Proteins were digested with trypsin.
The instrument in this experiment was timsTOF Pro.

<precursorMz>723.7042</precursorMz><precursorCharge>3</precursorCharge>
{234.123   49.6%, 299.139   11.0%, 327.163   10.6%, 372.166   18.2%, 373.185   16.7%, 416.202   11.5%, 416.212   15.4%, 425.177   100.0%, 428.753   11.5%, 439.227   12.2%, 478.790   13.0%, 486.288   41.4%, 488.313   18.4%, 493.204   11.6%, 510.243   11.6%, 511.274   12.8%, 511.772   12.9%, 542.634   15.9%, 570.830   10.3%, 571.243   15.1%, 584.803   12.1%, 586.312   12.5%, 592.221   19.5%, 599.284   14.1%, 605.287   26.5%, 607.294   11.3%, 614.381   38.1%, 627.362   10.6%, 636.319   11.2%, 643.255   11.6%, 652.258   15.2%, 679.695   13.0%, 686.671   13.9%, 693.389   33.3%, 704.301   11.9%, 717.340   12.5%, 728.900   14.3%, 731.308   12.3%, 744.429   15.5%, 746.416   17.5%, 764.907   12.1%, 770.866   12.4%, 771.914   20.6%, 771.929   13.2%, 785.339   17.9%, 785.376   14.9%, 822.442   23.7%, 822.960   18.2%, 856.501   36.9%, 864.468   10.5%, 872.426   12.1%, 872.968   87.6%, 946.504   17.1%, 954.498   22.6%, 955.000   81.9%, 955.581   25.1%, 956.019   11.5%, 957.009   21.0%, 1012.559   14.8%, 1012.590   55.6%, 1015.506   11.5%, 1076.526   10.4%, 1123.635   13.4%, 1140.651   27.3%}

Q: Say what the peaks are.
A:
b3 425.177
y16^2 872.968
y9 1012.590
a2 234.123
y4 486.288
y5 614.381
y7 856.501
y10 1140.651
y8 955.581
y15^2 822.442
y17^2 954.498
b7 785.339
int(MLQ) 373.185
y10-NH3 1123.635
y14^2 771.929
y7^2 428.753
y11^2 627.362
y16-NH3^2 864.468
y10^2 570.830

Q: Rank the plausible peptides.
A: NFYTTSAMLQGVLEKPLEK - 99%